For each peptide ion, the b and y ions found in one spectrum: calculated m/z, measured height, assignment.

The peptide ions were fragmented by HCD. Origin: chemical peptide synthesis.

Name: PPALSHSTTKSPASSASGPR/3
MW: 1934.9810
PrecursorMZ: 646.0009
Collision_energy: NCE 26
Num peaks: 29
195.113 2 b2
345.682 2 b7(2+)
379.234 3 b4
415.212 41 y9(2+)
416.225 3 y4
458.728 28 y10(2+)
510.777 73 b10(2+)
522.775 8 y11(2+)
554.293 100 b11(2+)
574.294 12 y6
602.820 12 b12(2+)
603.325 7 b6
623.823 4 y13(2+)
638.338 12 b13(2+)
661.326 24 y7
667.339 2 y14(2+)
681.854 4 b14(2+)
732.363 11 y8
735.868 3 y15(2+)
760.889 3 b16(2+)
779.384 7 y16(2+)
791.405 3 b8
829.416 83 y9
871.445 14 y18(2+)
892.452 12 b9
916.448 52 y10
919.971 36 y19(2+)
1020.547 16 b10
1107.579 7 b11

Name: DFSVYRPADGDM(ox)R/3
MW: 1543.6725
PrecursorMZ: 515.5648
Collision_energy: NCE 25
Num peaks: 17
175.119 1 y1
263.103 13 b2
322.154 10 y2
350.135 4 b3
384.687 1 b6(2+)
389.163 1 y7(2+)
449.203 1 b4
467.214 3 y8(2+)
494.203 3 y4
548.746 32 y9(2+)
598.280 19 y10(2+)
609.230 1 y5
612.266 1 b5
612.270 1 b11(2+)
641.796 100 y11(2+)
715.330 1 y12(2+)
777.320 2 y7

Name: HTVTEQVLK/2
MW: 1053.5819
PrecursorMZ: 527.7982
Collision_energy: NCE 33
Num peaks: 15
147.113 100 y1
239.114 89 b2
244.166 45 y4(2+)
260.197 46 y2
338.182 14 b3
348.669 16 b6(2+)
359.265 10 y3
398.203 13 b7(2+)
439.230 22 b4
568.273 18 b5
696.331 58 b6
717.414 15 y6
795.400 55 b7
816.483 64 y7
917.530 63 y8

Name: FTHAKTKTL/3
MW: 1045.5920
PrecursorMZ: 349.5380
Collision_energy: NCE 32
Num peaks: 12
132.102 66 y1
233.150 80 y2
249.123 7 b2
361.245 39 y3
386.182 19 b3
399.745 100 y7(2+)
407.732 4 b7(2+)
450.269 55 y8(2+)
457.219 6 b4
462.292 30 y4
590.387 32 y5
661.424 90 y6

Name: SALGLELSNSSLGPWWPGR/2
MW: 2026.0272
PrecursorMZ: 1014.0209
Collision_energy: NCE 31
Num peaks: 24
159.076 3 b2
175.119 9 y1
232.140 4 y2
272.160 4 b3
329.193 100 y3
442.266 5 b5
515.273 22 y4
571.309 9 b6
684.393 3 b7
701.352 3 y5
771.425 1 b8
798.405 20 y6
855.426 31 y7
968.510 11 y8
972.500 2 b10
1055.542 13 y9
1142.574 14 y10
1256.617 17 y11
1343.649 41 y12
1456.733 25 y13
1585.776 20 y14
1698.849 3 b16
1698.860 3 y15
1755.881 3 y16

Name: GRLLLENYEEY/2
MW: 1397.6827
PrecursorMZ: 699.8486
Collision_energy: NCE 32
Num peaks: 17
182.081 76 y1
214.130 6 b2
277.195 1 b5(2+)
311.124 7 y2
327.214 5 b3
341.716 2 b6(2+)
398.737 3 b7(2+)
440.166 2 y3
440.298 23 b4
480.269 10 b8(2+)
544.790 2 b9(2+)
553.382 36 b5
682.425 48 b6
796.468 98 b7
959.531 48 b8
1088.573 100 b9
1217.616 43 b10

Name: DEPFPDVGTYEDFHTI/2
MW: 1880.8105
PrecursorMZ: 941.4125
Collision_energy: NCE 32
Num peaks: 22
233.150 10 y2
245.077 100 b2
342.130 89 b3
370.208 43 y3
489.198 10 b4
517.277 20 y4
586.251 4 b5
591.277 2 y10(2+)
632.304 23 y5
697.317 69 y12(2+)
761.346 14 y6
770.851 15 y13(2+)
800.346 5 b7
819.378 11 y14(2+)
924.410 22 y7
1025.457 16 y8
1082.479 54 y9
1121.479 2 b10
1181.547 25 y10
1296.574 13 y11
1393.627 70 y12
1540.695 3 y13

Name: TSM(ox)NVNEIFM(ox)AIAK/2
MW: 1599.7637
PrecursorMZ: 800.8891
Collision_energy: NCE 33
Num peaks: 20
147.113 25 y1
189.087 10 b2
218.150 65 y2
331.234 23 y3
336.122 16 b3
402.271 35 y4
450.165 39 b4
549.234 30 b5
549.307 23 y5
663.277 3 b6
696.375 61 y6
706.849 3 y12(2+)
750.365 1 y13(2+)
809.459 35 y7
905.403 5 b8
938.502 28 y8
1052.544 100 y9
1151.613 20 y10
1265.656 21 y11
1270.544 2 b11